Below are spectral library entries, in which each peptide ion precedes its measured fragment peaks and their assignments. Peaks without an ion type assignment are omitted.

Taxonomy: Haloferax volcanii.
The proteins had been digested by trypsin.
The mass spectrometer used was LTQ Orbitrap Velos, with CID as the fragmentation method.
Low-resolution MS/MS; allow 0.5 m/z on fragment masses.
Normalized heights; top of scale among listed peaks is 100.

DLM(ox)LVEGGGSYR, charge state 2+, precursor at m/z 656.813
338.22 : 6.1 <y2>
376.10 : 16.1 <b3>
425.23 : 5.0 <y3>
482.23 : 10.7 <y4>
489.12 : 24.0 <b4>
539.24 : 14.7 <y5>
540.34 : 3.8 <y5 13C>
542.77 : 31.9 <y10^2+>
570.40 : 4.5 <b5-H2O>
588.33 : 50.2 <b5>
589.18 : 7.7 <b5 13C>
590.27 : 13.4 <y11-H2O^2+>
596.25 : 51.8 <y6>
597.21 : 7.2 <y6 13C>
647.90 : 32.5 <p-H2O^2+>
707.30 : 5.6 <y7-H2O>
717.38 : 32.1 <b6>
718.40 : 4.5 <b6 13C>
725.33 : 100.0 <y7>
726.32 : 8.7 <y7 13C>
774.40 : 7.9 <b7>
824.39 : 38.1 <y8>
825.34 : 3.9 <y8 13C>
831.43 : 8.3 <b8>
937.51 : 23.7 <y9>
938.53 : 4.0 <y9 13C>
975.57 : 5.9 <b10>
1120.49 : 4.4 <b11-H2O>
Confidence: 99%

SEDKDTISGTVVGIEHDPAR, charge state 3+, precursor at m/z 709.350
343.19 : 46.9 <y3>
595.29 : 16.5 <y5>
637.55 : 60.2 <y18^3+>
669.48 : 39.1 <y13^2+>
724.35 : 18.9 <y6>
789.43 : 19.7 <b7>
834.14 : 39.8 <y16^2+>
837.44 : 13.1 <y7>
892.60 : 100.0 <b17^2+>
894.42 : 45.5 <y8>
895.46 : 20.5 <y8 13C>
898.19 : 12.7 <y17^2+>
993.54 : 25.0 <y9>
Confidence: 99%

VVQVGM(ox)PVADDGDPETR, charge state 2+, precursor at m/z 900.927
327.23 : 9.1 <b3>
426.27 : 4.2 <b4>
502.25 : 47.1 <y4>
503.23 : 10.4 <y4 13C>
586.37 : 4.3 <y11^2+>
613.44 : 5.3 <b6-NH3>
617.33 : 4.0 <y5>
630.32 : 25.1 <b6>
631.41 : 7.9 <b6 13C>
674.33 : 6.1 <y6>
737.94 : 12.0 <y14^2+>
789.37 : 10.9 <y7>
790.40 : 4.3 <y7 13C>
802.09 : 46.7 <y15^2+>
826.48 : 16.8 <b8>
827.52 : 4.6 <b8 13C>
851.53 : 3.7 <y16^2+>
975.46 : 33.3 <y9>
976.46 : 10.9 <y9 13C>
1012.62 : 2.9 <b10>
1127.59 : 3.9 <b11>
1128.62 : 2.9 <b11 13C>
1171.55 : 100.0 <y11>
1172.56 : 50.3 <y11 13C>
1184.72 : 3.7 <b12>
1299.56 : 26.2 <b13>
1300.63 : 15.0 <b13 13C>
1318.66 : 11.6 <y12>
1319.67 : 6.5 <y12 13C>
1375.59 : 35.2 <y13>
1376.67 : 19.1 <y13 13C>
1474.65 : 12.8 <y14>
1475.82 : 8.8 <y14 13C>
Confidence: 99%

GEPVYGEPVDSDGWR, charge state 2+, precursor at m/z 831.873
355.06 : 2.9 <a4>
383.23 : 2.3 <b4>
418.36 : 2.0 <y3>
518.26 : 2.6 <a5>
546.26 : 11.1 <b5>
547.32 : 1.3 <b5 13C>
603.32 : 2.6 <b6>
620.29 : 2.7 <y5>
714.28 : 3.1 <b7-H2O>
732.22 : 18.8 <b7>
733.31 : 3.2 <b7 13C>
735.31 : 2.9 <y6>
736.34 : 1.0 <y6 13C>
738.98 : 100.0 <y13^2+>
822.74 : 2.5 <p-H2O^2+>
928.42 : 2.6 <b9>
931.40 : 30.7 <y8>
932.42 : 10.8 <y8 13C>
1060.59 : 4.4 <y9>
1061.52 : 2.7 <y9 13C>
1117.49 : 23.7 <y10>
1118.50 : 9.3 <y10 13C>
1280.57 : 13.9 <y11>
1281.50 : 5.8 <y11 13C>
Confidence: 99%